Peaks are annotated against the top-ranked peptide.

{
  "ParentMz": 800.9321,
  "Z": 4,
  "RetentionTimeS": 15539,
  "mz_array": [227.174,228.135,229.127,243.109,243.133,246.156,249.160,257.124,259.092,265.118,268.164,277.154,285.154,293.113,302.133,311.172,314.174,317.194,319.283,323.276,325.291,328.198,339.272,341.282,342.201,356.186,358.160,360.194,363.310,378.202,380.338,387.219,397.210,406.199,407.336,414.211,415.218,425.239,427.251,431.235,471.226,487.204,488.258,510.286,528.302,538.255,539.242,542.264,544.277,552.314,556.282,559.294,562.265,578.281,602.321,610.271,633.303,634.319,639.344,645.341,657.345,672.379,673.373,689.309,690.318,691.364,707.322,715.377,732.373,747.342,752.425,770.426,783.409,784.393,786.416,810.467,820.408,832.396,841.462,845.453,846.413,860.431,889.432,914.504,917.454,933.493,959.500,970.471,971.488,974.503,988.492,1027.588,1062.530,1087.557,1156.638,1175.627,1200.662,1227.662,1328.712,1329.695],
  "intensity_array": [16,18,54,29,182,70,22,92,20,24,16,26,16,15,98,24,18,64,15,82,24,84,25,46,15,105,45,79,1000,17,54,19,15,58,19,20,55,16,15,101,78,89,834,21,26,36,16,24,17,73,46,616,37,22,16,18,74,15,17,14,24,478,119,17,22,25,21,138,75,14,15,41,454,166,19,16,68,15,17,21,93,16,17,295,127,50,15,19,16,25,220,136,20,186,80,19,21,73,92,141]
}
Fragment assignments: 227.174: internal-IL | 228.135: internal-VGA | 229.127: y2-NH3 | 243.109: internal-AGN | 243.133: internal-LE | 246.156: y2 | 249.160: internal-YL-CO | 257.124: internal-NAA | 265.118: internal-EY-CO | 268.164: internal-APV | 277.154: internal-YL | 285.154: internal-VGAG | 293.113: internal-EY | 302.133: internal-TAE | 317.194: y3 | 342.201: internal-VLE | 360.194: internal-PVY | 378.202: internal-YLT | 406.199: internal-LEY | 414.211: y4-NH3 | 415.218: internal-LTAE | 431.235: y4 | 471.226: y5-NH3 | 488.258: y5 | 542.264: y6-NH3 | 559.294: y6 | 672.379: y7 | 783.409: y8-H2O | 784.393: y8-NH3 | 914.504: y9 | 1027.588: y10 | 1156.638: y11 | 1200.662: b23^2+ | 1227.662: y12 | 1328.712: y13
Top candidate: ERVGAGAPVYLAAVLEYLTAEILELAGNAAR [very likely, 90%]
Mods: none
Explained intensity: 54%
Residues whose order the peaks leave open: E1-L18, A30-R31

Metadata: The origin of the sample is Homo sapiens. The sample: material: cell line; strain: JHOS2. Method used for fragmentation: HCD.